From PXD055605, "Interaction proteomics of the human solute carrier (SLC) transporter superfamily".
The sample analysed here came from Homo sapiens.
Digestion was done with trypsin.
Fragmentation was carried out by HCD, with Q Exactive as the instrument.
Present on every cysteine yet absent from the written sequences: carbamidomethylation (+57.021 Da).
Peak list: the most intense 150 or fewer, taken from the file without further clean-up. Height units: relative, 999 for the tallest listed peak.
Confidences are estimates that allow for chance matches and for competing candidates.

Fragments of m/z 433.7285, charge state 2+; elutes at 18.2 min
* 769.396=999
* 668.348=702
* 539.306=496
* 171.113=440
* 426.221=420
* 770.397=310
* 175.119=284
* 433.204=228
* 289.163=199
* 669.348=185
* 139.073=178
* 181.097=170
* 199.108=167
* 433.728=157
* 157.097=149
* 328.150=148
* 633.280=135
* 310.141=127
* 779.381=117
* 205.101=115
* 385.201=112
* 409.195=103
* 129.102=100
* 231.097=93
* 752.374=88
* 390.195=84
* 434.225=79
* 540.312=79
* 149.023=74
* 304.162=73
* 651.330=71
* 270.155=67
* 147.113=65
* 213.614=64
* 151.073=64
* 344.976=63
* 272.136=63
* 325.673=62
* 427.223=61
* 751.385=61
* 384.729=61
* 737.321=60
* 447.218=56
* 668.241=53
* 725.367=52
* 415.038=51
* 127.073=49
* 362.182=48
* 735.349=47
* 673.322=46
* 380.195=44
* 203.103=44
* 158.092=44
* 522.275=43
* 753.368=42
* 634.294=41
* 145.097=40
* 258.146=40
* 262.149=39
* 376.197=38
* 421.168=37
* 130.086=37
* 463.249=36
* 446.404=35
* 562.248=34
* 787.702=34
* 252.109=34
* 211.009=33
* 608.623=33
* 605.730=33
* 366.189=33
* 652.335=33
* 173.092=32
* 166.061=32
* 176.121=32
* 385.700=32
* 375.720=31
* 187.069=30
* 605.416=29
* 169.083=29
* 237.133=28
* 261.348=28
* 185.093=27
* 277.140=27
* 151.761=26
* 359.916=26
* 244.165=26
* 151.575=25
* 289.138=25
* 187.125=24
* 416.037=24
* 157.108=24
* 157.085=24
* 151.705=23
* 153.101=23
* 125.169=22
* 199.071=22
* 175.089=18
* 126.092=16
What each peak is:
175.119 → y1
289.163 → y2
426.221 → y3
539.306 → y4
270.155 → y4++
668.348 → y5
769.396 → y6
385.201 → y6++
199.108 → b2
328.150 → b3
157.108 → y1-H2O
158.092 → y1-NH3
272.136 → y2-NH3
409.195 → y3-NH3
522.275 → y4-NH3
325.673 → y5-H2O++
751.385 → y6-H2O
752.374 → y6-NH3
376.197 → y6-H2O++
181.097 → b2-H2O
310.141 → b3-H2O
171.113 → a2
433.728 → parent++
203.103 → internal TE-CO
231.097 → internal TE
252.109 → internal HN
362.182 → internal EIH-H2O
380.195 → internal EIH
176.121 → y1 iso1
385.700 → y6++ iso1
427.223 → y3 iso1
540.312 → y4 iso1
669.348 → y5 iso1
770.397 → y6 iso1
Likeliest peptide: PTEIHNR (firm, 99%)
Mods: none | Chemical formula: C36H59N13O12 | Monoisotopic mass: 865.4406 Da | Matched intensity: 64% | Cleavages seen: 6 of 6 | Protein match: Protein cornichon homolog 4 (CNIH4, Q9P003) | Residues: 98-104 | Observed mass: 865.442 Da | Residues whose order the peaks leave open: none